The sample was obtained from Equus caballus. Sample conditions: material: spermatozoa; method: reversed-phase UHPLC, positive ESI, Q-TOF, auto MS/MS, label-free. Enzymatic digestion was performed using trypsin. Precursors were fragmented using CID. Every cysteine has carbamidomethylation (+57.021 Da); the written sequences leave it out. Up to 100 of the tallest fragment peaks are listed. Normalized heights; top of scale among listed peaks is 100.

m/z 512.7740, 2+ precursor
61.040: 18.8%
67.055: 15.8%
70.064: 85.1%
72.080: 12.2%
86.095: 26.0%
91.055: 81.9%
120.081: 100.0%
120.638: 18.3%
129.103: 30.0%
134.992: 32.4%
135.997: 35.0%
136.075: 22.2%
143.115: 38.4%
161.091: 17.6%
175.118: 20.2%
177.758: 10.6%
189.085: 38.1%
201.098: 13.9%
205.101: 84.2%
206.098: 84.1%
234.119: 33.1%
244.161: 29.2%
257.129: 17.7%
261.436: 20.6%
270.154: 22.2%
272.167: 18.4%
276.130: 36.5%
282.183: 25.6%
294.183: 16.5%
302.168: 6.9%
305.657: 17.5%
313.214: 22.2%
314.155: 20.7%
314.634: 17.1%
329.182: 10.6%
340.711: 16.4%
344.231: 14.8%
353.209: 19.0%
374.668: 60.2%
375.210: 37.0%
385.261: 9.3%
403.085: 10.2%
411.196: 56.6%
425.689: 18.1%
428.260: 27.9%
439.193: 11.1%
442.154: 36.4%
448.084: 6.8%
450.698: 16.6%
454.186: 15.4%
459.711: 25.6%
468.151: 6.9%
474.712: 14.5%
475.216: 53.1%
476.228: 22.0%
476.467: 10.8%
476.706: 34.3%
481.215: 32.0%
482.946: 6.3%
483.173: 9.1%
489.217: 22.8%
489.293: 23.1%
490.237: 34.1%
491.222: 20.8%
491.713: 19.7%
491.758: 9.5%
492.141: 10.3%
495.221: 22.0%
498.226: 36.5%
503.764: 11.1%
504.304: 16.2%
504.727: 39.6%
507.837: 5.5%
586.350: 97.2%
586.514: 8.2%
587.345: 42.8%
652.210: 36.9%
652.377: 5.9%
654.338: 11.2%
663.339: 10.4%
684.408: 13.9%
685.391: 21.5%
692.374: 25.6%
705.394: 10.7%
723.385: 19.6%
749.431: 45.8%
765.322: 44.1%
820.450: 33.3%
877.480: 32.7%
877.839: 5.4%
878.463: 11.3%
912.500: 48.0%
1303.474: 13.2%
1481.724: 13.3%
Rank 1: FGAYPALASK (very high, 98%)
Calculated mass: 1023.5389 Da
Mass error: -5.3 ppm
Matched intensity: 29%
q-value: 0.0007
Protein: long-chain-fatty-acid--CoA ligase (ACSBG2, A0A3Q2H0M2)
Residues: 47-56
Species: Equus caballus
Neutral mass: 1023.533 Da
Order not fixed by the main ion series: A6-K10
Ion assignments: {"F immonium": 120.08, "y6": 586.35, "P immonium": 70.06, "b2": 205.10, "a4": 411.20, "y7": 749.43, "y7^2+": 375.21, "b3": 276.13, "y8": 820.45, "y9": 877.48, "y1-H2O": 129.10, "L/I immonium": 86.10, "y5": 489.29, "Y immonium": 136.08, "p-H2O^2+": 503.76, "b4": 439.19}